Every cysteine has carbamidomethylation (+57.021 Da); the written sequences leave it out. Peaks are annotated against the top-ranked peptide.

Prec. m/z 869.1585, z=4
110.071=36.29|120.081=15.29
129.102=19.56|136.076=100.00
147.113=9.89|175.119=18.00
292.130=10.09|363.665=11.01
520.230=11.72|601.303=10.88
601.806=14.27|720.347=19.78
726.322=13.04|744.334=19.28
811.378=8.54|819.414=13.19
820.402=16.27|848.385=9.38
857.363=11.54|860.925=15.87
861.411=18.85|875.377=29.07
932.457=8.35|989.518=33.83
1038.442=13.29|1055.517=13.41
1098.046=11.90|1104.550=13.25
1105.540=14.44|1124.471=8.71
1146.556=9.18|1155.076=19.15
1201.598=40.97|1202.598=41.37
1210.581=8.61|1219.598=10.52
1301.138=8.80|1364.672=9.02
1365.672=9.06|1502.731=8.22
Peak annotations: 110.071 [imm H], 136.076 [imm Y], 175.119 [y1], 292.130 [int. YQ], 363.665 [b7-H2O 2+], 520.230 [y4], 601.303 [y11 2+], 601.806 [y11 2+ 13C], 720.347 [y6], 726.322 [b7-H2O], 744.334 [b7], 811.378 [y14-NH3 2+], 819.414 [y7], 857.363 [b8-H2O], 875.377 [b8], 989.518 [y9], 1038.442 [b9], 1104.550 [y10], 1201.598 [y11], 1202.598 [y11 13C], 1364.672 [y12], 1365.672 [y12 13C]
Best hit: HGM[Oxidation]TLTSMYQNSNIQIHHYPN[Deamidated]GIVTVNCAR, 0.80 / H[Oxidation]GMTLTSMYQNSNIQIHHYPN[Deamidated]GIVTVNCAR, 0.05
The site of the modification is ambiguous.
From protein: Transforming growth factor-beta-induced protein ig-h3 (TGFBI, Q15582)

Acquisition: The sample was taken from Homo sapiens. Cells grown 72 h, crosslinked with DTBP, lysed in RIPA, cell bodies washed off, adhesion complexes scraped, acetone-precipitated, in-gel trypsin digested; nanoLC-MS/MS (UltiMate 3000, Q Exactive HF, 60 min gradient), Mascot/Scaffold spectral counting. Experimental condition: material: integrin adhesion complexes from keratinocytes; time: 72 h culture; extract: DTBP-crosslinked integrin adhesion complex isolation, in-gel trypsin digestion. Digestion of the proteins employed trypsin. The mass spectrometer was Q Exactive HF.